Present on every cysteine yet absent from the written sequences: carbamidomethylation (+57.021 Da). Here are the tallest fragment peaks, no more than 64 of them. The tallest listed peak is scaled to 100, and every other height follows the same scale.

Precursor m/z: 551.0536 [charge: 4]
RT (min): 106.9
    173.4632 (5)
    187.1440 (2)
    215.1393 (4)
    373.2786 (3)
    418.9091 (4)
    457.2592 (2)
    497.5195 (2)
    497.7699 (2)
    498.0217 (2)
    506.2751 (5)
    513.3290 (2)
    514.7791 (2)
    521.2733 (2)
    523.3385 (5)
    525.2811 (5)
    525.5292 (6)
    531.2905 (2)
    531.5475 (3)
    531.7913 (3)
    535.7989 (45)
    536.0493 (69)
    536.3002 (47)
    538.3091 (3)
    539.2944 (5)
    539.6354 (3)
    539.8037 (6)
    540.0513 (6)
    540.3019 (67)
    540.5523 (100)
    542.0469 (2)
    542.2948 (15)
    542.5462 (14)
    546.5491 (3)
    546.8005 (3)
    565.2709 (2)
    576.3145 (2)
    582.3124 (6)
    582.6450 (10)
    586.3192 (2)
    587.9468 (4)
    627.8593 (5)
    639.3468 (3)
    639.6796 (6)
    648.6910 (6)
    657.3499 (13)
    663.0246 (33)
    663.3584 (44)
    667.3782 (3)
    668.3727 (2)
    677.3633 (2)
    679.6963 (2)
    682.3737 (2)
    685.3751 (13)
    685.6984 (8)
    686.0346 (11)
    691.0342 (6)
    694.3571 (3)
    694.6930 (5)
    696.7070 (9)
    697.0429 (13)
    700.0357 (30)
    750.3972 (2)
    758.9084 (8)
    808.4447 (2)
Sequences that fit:
1. LTAK[+43.0058]EVFDNDGKPRVDILK | 0.55
2. [+43.0058]-LTAKEVFDNDGKPRVDILK | 0.30
3. none of these | 0.15
Precursor neutral mass: 2200.185 Da
What each peak is for the leading candidate: 373.2786 (y3); 187.1440 (y3 2+); 513.3290 (y9 2+); 627.8593 (y11 2+); 418.9091 (y11 3+); 758.9084 (y13 2+); 506.2751 (y13 3+); 808.4447 (y14 2+); 539.2944 (y14 3+); 582.3124 (y15 3+); 639.3468 (y16 3+); 663.0246 (y17 3+); 497.5195 (y17 4+); 696.7070 (y18 3+); 215.1393 (b2); 586.3192 (b5); 685.6984 (b18 3+); 750.3972 (y13-NH3 2+); 667.3782 (b6-H2O); 546.5491 (precursor-H2O 4+); 546.8005 (precursor-NH3 4+); 497.7699 (y17 4+ 13C); 498.0217 (y17 4+ 13C2); 582.6450 (y15 3+ 13C); 639.6796 (y16 3+ 13C); 663.3584 (y17 3+ 13C); 686.0346 (b18 3+ 13C); 697.0429 (y18 3+ 13C)

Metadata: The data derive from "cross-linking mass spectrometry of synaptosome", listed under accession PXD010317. The sample originates from Mus musculus. Peptides were produced with trypsin as the protease. Fragment spectra were generated by CID and measured on LTQ Orbitrap Elite.